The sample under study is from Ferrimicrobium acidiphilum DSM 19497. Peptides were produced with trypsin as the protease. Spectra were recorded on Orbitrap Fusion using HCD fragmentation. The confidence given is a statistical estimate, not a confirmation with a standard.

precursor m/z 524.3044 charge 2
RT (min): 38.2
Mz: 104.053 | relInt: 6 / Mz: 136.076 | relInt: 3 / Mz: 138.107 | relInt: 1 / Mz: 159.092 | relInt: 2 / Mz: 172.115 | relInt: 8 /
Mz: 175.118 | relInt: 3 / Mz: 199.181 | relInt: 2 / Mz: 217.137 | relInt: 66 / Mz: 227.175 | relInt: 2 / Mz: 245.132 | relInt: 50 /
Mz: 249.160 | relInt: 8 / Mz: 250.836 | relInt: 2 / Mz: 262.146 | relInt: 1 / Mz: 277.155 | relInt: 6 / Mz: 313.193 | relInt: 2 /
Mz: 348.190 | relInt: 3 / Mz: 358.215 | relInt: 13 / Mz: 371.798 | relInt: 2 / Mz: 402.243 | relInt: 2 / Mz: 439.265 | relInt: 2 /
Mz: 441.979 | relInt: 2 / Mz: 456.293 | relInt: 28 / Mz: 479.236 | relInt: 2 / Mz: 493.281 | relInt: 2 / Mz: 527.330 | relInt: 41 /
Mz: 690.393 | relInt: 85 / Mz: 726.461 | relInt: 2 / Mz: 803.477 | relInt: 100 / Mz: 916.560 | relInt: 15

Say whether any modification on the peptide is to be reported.
None.

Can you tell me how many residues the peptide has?
Length: 9 residues.

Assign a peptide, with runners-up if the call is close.
* MLLYAPIAR | 0.99

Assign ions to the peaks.
- M immonium, 104.053
- Y immonium, 136.076
- y(1), 175.118
- int(LL-CO), 199.181
- a(2), 217.137
- int(LL), 227.175
- b(2), 245.132
- int(LY-CO), 249.160
- int(LY), 277.155
- int(LYA), 348.190
- b(3), 358.215
- y(7)(2+), 402.243
- y(4)-NH3, 439.265
- y(4), 456.293
- y(5), 527.330
- y(6), 690.393
- y(7), 803.477
- y(8), 916.560

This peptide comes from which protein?
L-glutamate gamma-semialdehyde dehydrogenase (rocA1, A0A0D8FXG3), residues 389 to 397.

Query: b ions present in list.
b2 and b3.

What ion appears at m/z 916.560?
mz=916.560; ion=y(8); description=the last 8 residues (LLYAPIAR), charge 1+